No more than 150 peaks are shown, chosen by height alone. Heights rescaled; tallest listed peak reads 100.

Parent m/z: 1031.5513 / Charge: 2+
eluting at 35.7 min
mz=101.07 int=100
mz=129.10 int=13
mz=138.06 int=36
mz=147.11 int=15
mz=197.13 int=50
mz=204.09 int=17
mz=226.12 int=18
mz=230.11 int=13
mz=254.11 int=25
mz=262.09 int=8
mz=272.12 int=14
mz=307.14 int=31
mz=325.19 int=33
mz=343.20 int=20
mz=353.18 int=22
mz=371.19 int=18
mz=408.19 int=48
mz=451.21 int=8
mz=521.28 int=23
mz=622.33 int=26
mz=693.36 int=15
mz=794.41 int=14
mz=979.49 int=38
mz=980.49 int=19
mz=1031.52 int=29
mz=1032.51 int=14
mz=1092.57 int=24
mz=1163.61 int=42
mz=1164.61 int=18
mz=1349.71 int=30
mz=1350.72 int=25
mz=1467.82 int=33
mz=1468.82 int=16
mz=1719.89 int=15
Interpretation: LTQPSSVSVALGQTATITC(+57.02)K
Probability correct: 99%
Next best: nothing close
Monoisotopic mass: 2061.0776 Da; Mass error: +5.1 ppm; Explained intensity: 80%; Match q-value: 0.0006; Precursor neutral mass: 2061.088 Da; Residues the ladder does not order: L1-Q3, P4-V7, S8-V9, G12-Q13
What each peak is: 147.11 -> y1; 307.14 -> y2; 408.19 -> y3; 521.28 -> y4; 622.33 -> y5; 693.36 -> y6; 794.41 -> y7; 979.49 -> y9; 1092.57 -> y10; 1163.61 -> y11; 1349.71 -> y13; 1719.89 -> y17; 343.20 -> b3; 129.10 -> y1-18; 197.13 -> b2-18; 325.19 -> b3-18; 226.12 -> internal QP; 230.11 -> internal TQ; 254.11 -> internal PSS-18; 262.09 -> internal TC(+57.02); 272.12 -> internal PSS; 371.19 -> internal PSSV; 101.07 -> imm(Q); 980.49 -> y9 13C; 1164.61 -> y11 13C; 1350.72 -> y13 13C

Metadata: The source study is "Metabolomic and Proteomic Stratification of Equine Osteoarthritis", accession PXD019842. The origin of the sample is Equus caballus. Synovial fluid treated with hyaluronidase and filtered; native or ProteoMiner-depleted; trypsin (plus Lys-C for depleted) digestion; nanoLC Q Exactive, 60, 90 or 120 min gradients. The sample: material: synovial fluid; extract: native (no depletion). For digestion, trypsin was used. The measurements were made on Q Exactive.